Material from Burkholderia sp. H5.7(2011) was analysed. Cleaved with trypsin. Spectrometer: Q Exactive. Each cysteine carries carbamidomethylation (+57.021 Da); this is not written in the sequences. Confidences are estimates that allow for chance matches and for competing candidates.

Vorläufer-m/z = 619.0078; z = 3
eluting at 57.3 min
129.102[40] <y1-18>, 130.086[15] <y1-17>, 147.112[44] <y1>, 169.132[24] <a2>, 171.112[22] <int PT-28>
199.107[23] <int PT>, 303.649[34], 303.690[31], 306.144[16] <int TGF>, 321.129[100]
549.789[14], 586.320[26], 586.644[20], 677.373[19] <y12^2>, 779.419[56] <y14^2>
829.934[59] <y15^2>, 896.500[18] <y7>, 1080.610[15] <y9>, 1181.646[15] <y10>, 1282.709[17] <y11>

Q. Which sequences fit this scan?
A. VPTGFATTALAFRDFLK, probability 99%

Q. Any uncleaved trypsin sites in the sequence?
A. The peptide has 1, after R13.